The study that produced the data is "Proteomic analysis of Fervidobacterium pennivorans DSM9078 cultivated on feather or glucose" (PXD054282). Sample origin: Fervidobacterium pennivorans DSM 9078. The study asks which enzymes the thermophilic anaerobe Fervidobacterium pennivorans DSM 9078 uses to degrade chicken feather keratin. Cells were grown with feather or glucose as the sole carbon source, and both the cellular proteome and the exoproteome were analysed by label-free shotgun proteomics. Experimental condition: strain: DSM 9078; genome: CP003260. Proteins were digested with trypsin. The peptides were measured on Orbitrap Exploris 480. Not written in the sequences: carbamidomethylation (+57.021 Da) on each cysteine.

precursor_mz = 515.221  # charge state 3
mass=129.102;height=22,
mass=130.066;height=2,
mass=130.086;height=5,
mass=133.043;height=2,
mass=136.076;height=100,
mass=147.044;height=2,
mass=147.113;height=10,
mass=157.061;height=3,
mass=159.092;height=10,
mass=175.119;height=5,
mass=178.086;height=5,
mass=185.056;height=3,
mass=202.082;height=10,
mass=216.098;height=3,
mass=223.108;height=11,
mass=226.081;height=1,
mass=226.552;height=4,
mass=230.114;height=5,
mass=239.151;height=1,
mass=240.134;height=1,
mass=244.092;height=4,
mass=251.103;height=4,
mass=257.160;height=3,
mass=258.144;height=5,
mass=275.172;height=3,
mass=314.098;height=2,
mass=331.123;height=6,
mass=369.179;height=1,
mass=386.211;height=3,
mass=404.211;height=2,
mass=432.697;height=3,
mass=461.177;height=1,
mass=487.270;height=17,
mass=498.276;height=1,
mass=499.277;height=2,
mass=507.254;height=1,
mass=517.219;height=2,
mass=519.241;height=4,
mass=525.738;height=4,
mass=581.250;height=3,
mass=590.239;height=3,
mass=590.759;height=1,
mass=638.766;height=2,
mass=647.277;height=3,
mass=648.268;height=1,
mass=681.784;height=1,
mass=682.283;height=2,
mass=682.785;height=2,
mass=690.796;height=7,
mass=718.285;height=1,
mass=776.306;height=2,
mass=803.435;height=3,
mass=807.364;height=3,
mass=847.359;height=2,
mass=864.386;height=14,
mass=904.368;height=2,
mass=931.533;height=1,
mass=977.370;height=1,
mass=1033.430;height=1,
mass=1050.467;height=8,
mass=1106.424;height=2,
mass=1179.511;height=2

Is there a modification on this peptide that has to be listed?
No, none to report.

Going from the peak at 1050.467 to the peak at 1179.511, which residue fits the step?
The difference is 129.044, which corresponds to glutamate (E), residue mass 129.043.

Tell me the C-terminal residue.
K, that is, lysine.

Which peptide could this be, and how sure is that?
YSNEWGCKDEQK
Est. probability: 99%

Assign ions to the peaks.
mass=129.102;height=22 y1-H2O,
mass=130.066;height=2 ?,
mass=130.086;height=5 y1-NH3,
mass=133.043;height=2 immonium C(cam),
mass=136.076;height=100 immonium Y,
mass=147.044;height=2 ?,
mass=147.113;height=10 y1,
mass=157.061;height=3 ?,
mass=159.092;height=10 immonium W,
mass=175.119;height=5 ?,
mass=178.086;height=5 ?,
mass=185.056;height=3 ?,
mass=202.082;height=10 internal SN,
mass=216.098;height=3 internal NE-CO,
mass=223.108;height=11 a2,
mass=226.081;height=1 internal NE-H2O,
mass=226.552;height=4 ?,
mass=230.114;height=5 ?,
mass=239.151;height=1 ?,
mass=240.134;height=1 ?,
mass=244.092;height=4 internal NE,
mass=251.103;height=4 b2,
mass=257.160;height=3 y2-H2O,
mass=258.144;height=5 y2-NH3,
mass=275.172;height=3 y2,
mass=314.098;height=2 ?,
mass=331.123;height=6 internal SNE,
mass=369.179;height=1 ?,
mass=386.211;height=3 ?,
mass=404.211;height=2 y3,
mass=432.697;height=3 y7++,
mass=461.177;height=1 ?,
mass=487.270;height=17 ?,
mass=498.276;height=1 ?,
mass=499.277;height=2 ?,
mass=507.254;height=1 ?,
mass=517.219;height=2 y8-NH3++,
mass=519.241;height=4 y4,
mass=525.738;height=4 y8++,
mass=581.250;height=3 y9-H2O++,
mass=590.239;height=3 ?,
mass=590.759;height=1 ?,
mass=638.766;height=2 y10-NH3++,
mass=647.277;height=3 y10++,
mass=648.268;height=1 ?,
mass=681.784;height=1 y11-H2O++,
mass=682.283;height=2 y11-NH3++,
mass=682.785;height=2 y11-NH3++ iso1,
mass=690.796;height=7 y11++,
mass=718.285;height=1 ?,
mass=776.306;height=2 ?,
mass=803.435;height=3 ?,
mass=807.364;height=3 y6,
mass=847.359;height=2 y7-NH3,
mass=864.386;height=14 y7,
mass=904.368;height=2 ?,
mass=931.533;height=1 ?,
mass=977.370;height=1 ?,
mass=1033.430;height=1 ?,
mass=1050.467;height=8 y8,
mass=1106.424;height=2 ?,
mass=1179.511;height=2 y9

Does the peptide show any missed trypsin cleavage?
1 skipped, after K8.

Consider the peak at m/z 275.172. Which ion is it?
m/z 275.172: y2, the last 2 residues (QK), charge 1+.

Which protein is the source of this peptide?
Serine hydrolase (FSH1) (Ferpe_0578, H9UB17), residues 196 to 207.

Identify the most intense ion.
m/z 136.076, ion immonium Y, the immonium ion of tyrosine.